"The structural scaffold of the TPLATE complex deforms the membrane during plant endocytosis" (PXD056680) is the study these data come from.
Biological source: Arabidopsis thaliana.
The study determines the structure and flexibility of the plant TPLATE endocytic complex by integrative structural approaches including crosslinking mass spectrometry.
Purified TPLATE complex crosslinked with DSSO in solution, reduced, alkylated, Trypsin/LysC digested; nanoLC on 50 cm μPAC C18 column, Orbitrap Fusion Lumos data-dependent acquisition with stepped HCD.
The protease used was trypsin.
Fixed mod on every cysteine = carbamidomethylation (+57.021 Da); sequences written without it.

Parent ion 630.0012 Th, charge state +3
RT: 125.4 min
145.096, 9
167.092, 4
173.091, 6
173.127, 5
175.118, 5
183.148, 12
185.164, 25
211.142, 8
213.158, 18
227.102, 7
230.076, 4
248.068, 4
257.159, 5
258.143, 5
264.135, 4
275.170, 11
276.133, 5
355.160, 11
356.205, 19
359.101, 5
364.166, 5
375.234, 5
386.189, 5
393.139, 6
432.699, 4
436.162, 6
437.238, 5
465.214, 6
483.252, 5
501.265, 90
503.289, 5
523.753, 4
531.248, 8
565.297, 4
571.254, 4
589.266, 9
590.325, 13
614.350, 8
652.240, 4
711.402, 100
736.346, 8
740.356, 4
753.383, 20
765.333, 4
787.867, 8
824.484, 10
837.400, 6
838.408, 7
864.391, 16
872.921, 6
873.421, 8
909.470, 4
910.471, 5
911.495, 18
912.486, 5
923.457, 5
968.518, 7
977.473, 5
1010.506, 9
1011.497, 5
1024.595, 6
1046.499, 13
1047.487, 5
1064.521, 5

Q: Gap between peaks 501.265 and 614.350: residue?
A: The residue matching the gap of 113.085 is leucine or isoleucine (L/I), residue mass 113.084.

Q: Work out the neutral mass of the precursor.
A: By the relation M = (m/z − 1.00728) × 3, M is 1886.982 Da.

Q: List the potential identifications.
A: LVESCFQLSLPLPEQK - 0.99

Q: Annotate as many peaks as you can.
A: 183.148 is int LP-CO, 185.164 is a2, 211.142 is int LP, 213.158 is b2, 227.102 is int PE, 248.068 is int SC, 257.159 is y2-H2O, 258.143 is y2-NH3, 275.170 is y2, 276.133 is int FQ, 355.160 is int PEQ, 356.205 is y6++, 436.162 is int CFQ, 437.238 is int PLPE, 483.252 is y4-H2O, 501.265 is y4, 565.297 is int PLPEQ, 571.254 is b5-H2O, 589.266 is b5, 614.350 is y5, 711.402 is y6, 824.484 is y7, 864.391 is b7, 977.473 is b8, 1024.595 is y9, 1046.499 is b9-H2O, 1047.487 is b9-NH3

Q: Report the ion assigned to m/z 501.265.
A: The identity of the m/z 501.265 peak is y4: the last 4 residues (PEQK), charge 1+.